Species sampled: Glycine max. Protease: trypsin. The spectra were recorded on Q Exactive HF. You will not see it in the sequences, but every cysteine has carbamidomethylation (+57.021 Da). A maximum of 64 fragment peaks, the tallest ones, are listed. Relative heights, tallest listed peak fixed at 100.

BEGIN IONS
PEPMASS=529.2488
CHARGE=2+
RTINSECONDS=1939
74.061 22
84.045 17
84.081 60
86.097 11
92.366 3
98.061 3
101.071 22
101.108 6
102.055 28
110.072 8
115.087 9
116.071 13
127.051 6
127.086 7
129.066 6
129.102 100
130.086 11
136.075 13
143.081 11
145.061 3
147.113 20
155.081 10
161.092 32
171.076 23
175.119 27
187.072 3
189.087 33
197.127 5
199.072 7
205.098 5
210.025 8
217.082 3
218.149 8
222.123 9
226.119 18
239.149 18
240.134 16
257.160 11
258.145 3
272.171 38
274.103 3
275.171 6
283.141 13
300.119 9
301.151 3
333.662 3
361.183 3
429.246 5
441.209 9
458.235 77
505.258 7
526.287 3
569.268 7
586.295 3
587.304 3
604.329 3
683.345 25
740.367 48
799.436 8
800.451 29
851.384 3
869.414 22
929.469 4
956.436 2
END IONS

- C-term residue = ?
  Arginine [R].

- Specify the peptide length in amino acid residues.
  It contains 10 residues.

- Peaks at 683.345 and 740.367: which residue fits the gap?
  Peak-to-peak difference 57.022; matches glycine (G), residue mass 57.021.

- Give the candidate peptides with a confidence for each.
  TSEGPQPGER [99%]

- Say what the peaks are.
  74.061  a1
84.045  immonium E-H2O
101.071  immonium Q
102.055  immonium E
161.092  a2
171.076  b2-H2O
175.119  y1
189.087  b2
274.103  int SEG
283.141  int GPQ
300.119  b3-H2O
333.662  y6-NH3²⁺
361.183  y3
441.209  y4-NH3
458.235  y4
569.268  y5-NH3
586.295  y5
683.345  y6
740.367  y7
869.414  y8
956.436  y9